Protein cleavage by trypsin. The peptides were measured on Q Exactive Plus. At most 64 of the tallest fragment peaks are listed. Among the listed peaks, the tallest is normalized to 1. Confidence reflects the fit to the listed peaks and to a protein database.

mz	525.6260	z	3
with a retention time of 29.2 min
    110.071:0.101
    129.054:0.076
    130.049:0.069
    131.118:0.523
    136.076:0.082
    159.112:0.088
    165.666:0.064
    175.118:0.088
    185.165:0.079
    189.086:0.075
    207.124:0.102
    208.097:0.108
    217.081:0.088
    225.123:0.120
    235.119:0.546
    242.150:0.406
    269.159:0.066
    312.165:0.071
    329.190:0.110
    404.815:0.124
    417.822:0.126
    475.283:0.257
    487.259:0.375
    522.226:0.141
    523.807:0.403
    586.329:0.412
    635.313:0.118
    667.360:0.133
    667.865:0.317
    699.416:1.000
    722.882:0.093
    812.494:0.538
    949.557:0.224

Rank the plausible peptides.
LQSEAPHIIVGTPGR
Assignment confidence: firm, 99%

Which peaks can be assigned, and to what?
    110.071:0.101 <imm(H)>
    129.054:0.076 <unknown>
    130.049:0.069 <unknown>
    131.118:0.523 <unknown>
    136.076:0.082 <unknown>
    159.112:0.088 <unknown>
    165.666:0.064 <unknown>
    175.118:0.088 <y_1+>
    185.165:0.079 <unknown>
    189.086:0.075 <SE-CO internal>
    207.124:0.102 <PH-CO internal>
    208.097:0.108 <unknown>
    217.081:0.088 <SE internal>
    225.123:0.120 <b_2-NH3+>
    235.119:0.546 <PH internal>
    242.150:0.406 <b_2+>
    269.159:0.066 <unknown>
    312.165:0.071 <y_3-NH3+>
    329.190:0.110 <y_3+>
    404.815:0.124 <unknown>
    417.822:0.126 <unknown>
    475.283:0.257 <y_9++>
    487.259:0.375 <y_5+>
    522.226:0.141 <unknown>
    523.807:0.403 <y_10++>
    586.329:0.412 <y_6+>
    635.313:0.118 <unknown>
    667.360:0.133 <y_13++>
    667.865:0.317 <unknown>
    699.416:1.000 <y_7+>
    722.882:0.093 <y_14-NH3++>
    812.494:0.538 <y_8+>
    949.557:0.224 <y_9+>

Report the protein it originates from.
RNA helicase (O42577), residues 153 to 167; number of other genes with the same peptide: 2.

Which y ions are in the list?
y1, y3, y5, y6, y7, y8, y9, y10 and y13.

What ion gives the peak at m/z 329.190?
m/z 329.190 is identified as y_3+, representing the last 3 residues (PGR), charge 1+.

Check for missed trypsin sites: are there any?
It has none.